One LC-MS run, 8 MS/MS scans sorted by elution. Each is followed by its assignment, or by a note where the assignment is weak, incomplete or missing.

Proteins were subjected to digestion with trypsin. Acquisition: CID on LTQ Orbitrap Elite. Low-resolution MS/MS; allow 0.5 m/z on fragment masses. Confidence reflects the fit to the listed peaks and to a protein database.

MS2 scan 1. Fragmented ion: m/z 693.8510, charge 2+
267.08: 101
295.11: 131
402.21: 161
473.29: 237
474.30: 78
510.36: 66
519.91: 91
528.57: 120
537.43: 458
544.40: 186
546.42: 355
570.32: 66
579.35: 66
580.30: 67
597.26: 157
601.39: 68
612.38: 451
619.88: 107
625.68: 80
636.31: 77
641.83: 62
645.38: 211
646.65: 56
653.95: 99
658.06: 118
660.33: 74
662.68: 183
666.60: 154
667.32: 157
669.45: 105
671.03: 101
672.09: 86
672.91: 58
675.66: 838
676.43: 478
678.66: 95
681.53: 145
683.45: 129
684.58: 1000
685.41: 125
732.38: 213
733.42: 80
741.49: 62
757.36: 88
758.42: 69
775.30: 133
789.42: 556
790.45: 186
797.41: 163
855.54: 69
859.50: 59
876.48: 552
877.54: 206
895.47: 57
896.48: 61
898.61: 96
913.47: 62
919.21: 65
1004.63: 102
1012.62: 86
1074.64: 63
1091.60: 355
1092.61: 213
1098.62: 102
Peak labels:
y3 402.21
y4 473.29
y5 544.40
y6 645.38
y7 732.38
y8 789.42
y9 876.48
y10 1004.63
y11 1091.60
y11++ 546.42
y12++ 619.88
b2 295.11
b4 510.36
b5 597.26
b7 741.49
b9 913.47
b11 1098.62
y9-NH3 859.50
y11-NH3 1074.64
y11-H2O++ 537.43
b5-H2O 579.35
b5-NH3 580.30
b6-H2O 636.31
b9-H2O 895.47
b9-NH3 896.48
a2 267.08
parent-H2O++ 684.58
y4 iso1 474.30
y7 iso1 733.42
y8 iso1 790.45
y9 iso1 877.54
y11 iso1 1092.61
What it could be:
- FFSQSGSTAANLR isolated at M+1 (0.90)
Modified residues: none | Formula: C60H92N18O20 | Share of listed intensity explained: 58%

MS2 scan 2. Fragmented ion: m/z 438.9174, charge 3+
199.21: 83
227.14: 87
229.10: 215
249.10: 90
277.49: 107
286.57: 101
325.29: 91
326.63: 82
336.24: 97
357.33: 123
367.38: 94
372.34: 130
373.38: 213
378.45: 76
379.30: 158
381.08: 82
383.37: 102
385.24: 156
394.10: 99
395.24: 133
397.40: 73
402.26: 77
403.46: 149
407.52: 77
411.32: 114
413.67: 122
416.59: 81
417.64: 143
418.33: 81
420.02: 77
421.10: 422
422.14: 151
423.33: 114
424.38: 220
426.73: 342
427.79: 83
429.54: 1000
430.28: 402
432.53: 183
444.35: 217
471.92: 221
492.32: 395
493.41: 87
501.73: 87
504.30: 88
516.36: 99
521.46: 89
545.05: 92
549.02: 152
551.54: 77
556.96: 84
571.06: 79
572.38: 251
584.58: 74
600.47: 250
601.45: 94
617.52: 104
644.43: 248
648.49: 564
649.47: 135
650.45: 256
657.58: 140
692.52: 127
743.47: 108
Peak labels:
y3 373.38
y5 572.38
y6++ 336.24
y10++ 545.05
b2 227.14
b6 644.43
b7 743.47
b7++ 372.34
b9++ 471.92
b10++ 521.46
b11++ 571.06
b4-NH3 411.32
a2 199.21
y4 or y8++ 444.35
What it could be:
- LINSSEVQAVVR (0.90)
Modified residues: none | Formula: C56H99N17O19 | Precursor error: +0.0 ppm | Share of listed intensity explained: 20%

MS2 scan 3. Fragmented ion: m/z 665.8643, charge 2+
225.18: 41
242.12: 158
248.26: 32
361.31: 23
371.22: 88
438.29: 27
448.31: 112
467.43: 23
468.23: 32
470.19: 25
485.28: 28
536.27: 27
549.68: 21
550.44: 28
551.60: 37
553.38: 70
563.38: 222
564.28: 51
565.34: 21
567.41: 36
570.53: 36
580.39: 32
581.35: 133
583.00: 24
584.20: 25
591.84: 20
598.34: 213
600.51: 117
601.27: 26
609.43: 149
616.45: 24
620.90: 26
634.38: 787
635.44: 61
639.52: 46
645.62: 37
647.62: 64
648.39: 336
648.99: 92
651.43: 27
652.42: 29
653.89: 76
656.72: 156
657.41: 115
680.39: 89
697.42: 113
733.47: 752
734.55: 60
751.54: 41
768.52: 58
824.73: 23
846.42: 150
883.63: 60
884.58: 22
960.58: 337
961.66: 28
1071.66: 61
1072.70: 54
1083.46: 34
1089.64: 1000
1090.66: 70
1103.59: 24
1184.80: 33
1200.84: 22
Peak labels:
y2 248.26
y3 361.31
y4 448.31
y5 563.38
y6 634.38
y7 733.47
y8 846.42
y9 960.58
y10 1089.64
y11++ 609.43
b2 242.12
b3 371.22
b4 485.28
b5 598.34
b6 697.42
b7 768.52
b8 883.63
b10 1083.46
y6-H2O 616.45
y10-H2O 1071.66
y11-H2O++ 600.51
b2-NH3 225.18
b4-NH3 468.23
b5-H2O 580.39
b5-NH3 581.35
b6-NH3 680.39
parent-H2O++ 656.72
y5 iso1 564.28
y6 iso1 635.44
y7 iso1 734.55
b8 iso1 884.58
y9 iso1 961.66
y10 iso1 1090.66
What it could be:
- LQENLVAN(deam)SLTK (0.99)
Modified residues: deamidation on N8 | Formula: C57H99N15O21 | Precursor error: +0.0 ppm | Share of listed intensity explained: 78%

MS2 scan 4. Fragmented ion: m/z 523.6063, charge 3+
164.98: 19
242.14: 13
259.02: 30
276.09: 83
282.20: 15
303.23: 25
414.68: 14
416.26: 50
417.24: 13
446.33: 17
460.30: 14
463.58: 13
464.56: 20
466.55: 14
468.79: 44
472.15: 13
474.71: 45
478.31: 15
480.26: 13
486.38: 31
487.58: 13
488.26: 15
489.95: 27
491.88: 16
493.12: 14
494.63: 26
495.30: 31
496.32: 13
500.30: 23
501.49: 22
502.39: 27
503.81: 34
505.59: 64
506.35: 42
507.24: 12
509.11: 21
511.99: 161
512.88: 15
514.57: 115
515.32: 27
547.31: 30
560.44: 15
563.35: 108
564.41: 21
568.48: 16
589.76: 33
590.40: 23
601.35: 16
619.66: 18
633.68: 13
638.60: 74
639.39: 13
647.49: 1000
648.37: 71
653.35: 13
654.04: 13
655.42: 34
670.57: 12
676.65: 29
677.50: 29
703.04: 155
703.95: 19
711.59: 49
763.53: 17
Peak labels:
y2 303.23
y3 416.26
y4 563.35
y10++ 589.76
y11++ 647.49
y12++ 711.59
b2 276.09
b9++ 503.81
y3 iso1 417.24
y4 iso1 564.41
What it could be:
- FQN(deam)GKTESLFLQR (0.95)
Modified residues: deamidation on N3 | Formula: C70H109N19O22 | Precursor error: -1.5 ppm | Share of listed intensity explained: 47%

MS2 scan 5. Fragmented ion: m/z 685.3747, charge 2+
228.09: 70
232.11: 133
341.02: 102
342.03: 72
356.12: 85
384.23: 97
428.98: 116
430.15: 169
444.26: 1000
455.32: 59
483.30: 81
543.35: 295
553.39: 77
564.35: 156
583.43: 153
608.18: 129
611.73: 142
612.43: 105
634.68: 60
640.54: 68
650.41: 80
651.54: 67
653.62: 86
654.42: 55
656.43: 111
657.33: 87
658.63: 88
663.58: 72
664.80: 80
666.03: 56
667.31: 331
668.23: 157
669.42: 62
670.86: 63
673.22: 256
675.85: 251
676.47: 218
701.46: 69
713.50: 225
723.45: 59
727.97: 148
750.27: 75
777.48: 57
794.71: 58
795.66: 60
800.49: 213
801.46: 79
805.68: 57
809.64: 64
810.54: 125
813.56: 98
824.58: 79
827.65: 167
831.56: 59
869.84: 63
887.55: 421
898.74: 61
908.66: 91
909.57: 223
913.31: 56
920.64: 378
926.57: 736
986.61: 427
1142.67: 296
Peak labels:
y2 232.11
y4 444.26
y5 543.35
y6 656.43
y7 713.50
y8 800.49
y9 887.55
y10 986.61
y12 1142.67
b2 228.09
b4 384.23
b5 483.30
b9 827.65
b10 926.57
b6-NH3 553.39
b9-H2O 809.64
b9-NH3 810.54
b10-H2O 908.66
b10-NH3 909.57
a5 455.32
parent-H2O++ 676.47
y8 iso1 801.46
What it could be:
- NIGVVSSGLVPDGR (0.99)
Modified residues: none | Formula: C58H100N18O20 | Precursor error: -0.9 ppm | Share of listed intensity explained: 54%

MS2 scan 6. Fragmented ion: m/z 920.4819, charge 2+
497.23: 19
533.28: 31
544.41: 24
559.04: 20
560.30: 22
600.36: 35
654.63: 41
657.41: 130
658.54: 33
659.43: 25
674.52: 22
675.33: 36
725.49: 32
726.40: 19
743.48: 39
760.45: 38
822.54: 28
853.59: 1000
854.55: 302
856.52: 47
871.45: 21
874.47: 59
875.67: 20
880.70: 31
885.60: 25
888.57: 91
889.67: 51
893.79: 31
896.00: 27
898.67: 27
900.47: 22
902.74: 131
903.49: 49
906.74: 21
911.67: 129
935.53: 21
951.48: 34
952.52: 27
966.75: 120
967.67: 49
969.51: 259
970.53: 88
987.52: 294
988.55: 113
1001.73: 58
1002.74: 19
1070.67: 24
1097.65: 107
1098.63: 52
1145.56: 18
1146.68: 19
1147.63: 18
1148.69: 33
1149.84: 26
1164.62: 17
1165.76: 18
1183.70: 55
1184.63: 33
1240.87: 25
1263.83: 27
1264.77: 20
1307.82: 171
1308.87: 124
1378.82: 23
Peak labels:
y6 600.36
y7 657.41
y9 853.59
y10 966.75
y11 1097.65
y13 1307.82
y13++ 654.63
b6 533.28
b8 743.48
b9 874.47
b10 987.52
b12 1183.70
b8-H2O 725.49
b9-H2O 856.52
b10-H2O 969.51
parent-H2O++ 911.67
y7 iso1 658.54
y9 iso1 854.55
y10 iso1 967.67
b10-H2O iso1 970.53
b10 iso1 988.55
y11 iso1 1098.63
b12 iso1 1184.63
y13 iso1 1308.87
What it could be:
- ATDTGSPIMIPVGPGTLGR (0.90)
Modified residues: none | Formula: C79H134N22O26S | Precursor error: -3.7 ppm | Share of listed intensity explained: 73%

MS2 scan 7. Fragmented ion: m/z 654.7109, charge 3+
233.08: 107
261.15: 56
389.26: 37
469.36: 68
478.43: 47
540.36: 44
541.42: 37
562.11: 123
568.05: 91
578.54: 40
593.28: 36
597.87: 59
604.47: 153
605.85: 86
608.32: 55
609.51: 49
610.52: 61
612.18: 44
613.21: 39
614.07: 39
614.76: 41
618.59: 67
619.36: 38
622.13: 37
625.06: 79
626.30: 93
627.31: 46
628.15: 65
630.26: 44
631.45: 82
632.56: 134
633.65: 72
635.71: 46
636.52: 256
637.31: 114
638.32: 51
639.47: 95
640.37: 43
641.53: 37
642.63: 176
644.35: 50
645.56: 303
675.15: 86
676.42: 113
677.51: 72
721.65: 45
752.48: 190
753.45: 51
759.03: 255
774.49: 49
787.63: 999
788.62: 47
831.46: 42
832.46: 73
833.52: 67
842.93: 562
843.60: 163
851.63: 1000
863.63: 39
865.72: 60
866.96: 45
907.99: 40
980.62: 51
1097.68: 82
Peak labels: no assignments
What it could be: unassigned

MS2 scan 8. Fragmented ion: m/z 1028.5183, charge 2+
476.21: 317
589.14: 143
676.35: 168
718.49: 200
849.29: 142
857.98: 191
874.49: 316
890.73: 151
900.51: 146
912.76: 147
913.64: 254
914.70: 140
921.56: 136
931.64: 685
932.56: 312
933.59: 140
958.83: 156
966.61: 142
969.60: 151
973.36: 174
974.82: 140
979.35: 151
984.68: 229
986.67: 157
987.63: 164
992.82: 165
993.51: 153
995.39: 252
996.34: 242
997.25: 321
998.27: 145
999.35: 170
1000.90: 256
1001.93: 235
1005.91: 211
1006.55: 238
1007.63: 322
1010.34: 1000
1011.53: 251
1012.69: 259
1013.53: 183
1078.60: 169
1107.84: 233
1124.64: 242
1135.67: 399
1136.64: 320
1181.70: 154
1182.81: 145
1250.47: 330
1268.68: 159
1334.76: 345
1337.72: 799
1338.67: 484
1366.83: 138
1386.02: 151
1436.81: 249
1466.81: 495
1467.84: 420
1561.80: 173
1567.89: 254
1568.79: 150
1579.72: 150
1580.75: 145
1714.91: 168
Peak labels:
y4 476.21
y6 676.35
y8 874.49
y9 931.64
y10 1078.60
y11 1135.67
y13 1337.72
y14 1436.81
y15 1567.89
y16 1714.91
y16++ 857.98
b6 718.49
b10 1124.64
b11 1181.70
b14 1466.81
b15 1579.72
y9-H2O 913.64
b15-H2O 1561.80
y9 iso1 932.56
y11 iso1 1136.64
b11 iso1 1182.81
y13 iso1 1338.67
b14 iso1 1467.84
y15 iso1 1568.79
b15 iso1 1580.75
What it could be:
- NLIFMVSDGM(ox)GPTSLSLTR isolated at M+1 (0.99)
Modified residues: oxidation on M10 | Formula: C88H147N23O29S2 | Share of listed intensity explained: 47%